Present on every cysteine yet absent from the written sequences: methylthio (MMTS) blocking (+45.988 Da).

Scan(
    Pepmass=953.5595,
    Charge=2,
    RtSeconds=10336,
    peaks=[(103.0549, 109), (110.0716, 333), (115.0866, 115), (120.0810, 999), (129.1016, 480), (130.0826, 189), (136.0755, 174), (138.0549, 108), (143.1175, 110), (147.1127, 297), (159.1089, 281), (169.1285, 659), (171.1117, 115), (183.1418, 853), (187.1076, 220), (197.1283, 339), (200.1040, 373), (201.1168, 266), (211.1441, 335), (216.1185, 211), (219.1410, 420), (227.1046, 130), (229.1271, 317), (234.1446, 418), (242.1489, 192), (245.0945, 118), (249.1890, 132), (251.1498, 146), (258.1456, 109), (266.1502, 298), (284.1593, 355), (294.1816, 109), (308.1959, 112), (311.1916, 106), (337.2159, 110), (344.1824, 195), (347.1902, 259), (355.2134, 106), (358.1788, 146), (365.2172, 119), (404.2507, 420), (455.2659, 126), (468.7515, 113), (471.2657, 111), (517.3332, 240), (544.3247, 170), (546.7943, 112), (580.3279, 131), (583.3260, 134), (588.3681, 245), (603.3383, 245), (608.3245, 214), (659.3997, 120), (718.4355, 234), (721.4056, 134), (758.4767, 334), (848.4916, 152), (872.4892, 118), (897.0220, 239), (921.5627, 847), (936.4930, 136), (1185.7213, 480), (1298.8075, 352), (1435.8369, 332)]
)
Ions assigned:
- H immonium, 110.0716
- y1-H2O, 129.1016
- y1, 147.1127
- b2, 211.1441
- y2, 234.1446
- internal GLA, 242.1489
- internal GLS, 258.1456
- b3-CH4SO, 294.1816
- b3, 358.1788
- y4, 404.2507
- b4, 471.2657
- y5, 517.3332
- b5-CH4SO, 544.3247
- a5, 580.3279
- y6, 588.3681
- b11²⁺, 603.3383
- b5, 608.3245
- y14²⁺, 718.4355
- b6, 721.4056
- y8, 758.4767
- y16²⁺, 848.4916
- y17²⁺, 897.0220
- precursor-CH4SO²⁺, 921.5627
- b8, 936.4930
- y12, 1185.7213
- y13, 1298.8075
Candidates, best first:
- LPM[+15.9949]IHLSQLVGLALGLSK, 99%
Modified residues: oxidation on M3 | Formula: C87H152N22O23S | Theoretical neutral mass: 1905.1121 Da | Explained intensity: 44% | Cleavages seen: 14 of 17 | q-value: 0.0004 | From protein: Heterodisulfide reductase subunit B (JYC20_001555, A0AAN3U8C3) | Residues: 252-269 | Species: Campylobacter jejuni | Neutral mass: 1905.104 Da

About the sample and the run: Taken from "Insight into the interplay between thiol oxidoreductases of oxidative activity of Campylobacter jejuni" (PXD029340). The sample analysed here came from Campylobacter jejuni subsp. jejuni 81116. Conditions of this sample: strain: 81116; genome: CP000814; material: cells; extract: periplasmic proteins (osmotic shock, TCA precipitation); medium: BHI with 5% fetal bovine serum; time: 16-18 h; setting: microaerobic, 37 °C. The proteins had been digested by trypsin. Instrument used: Q Exactive.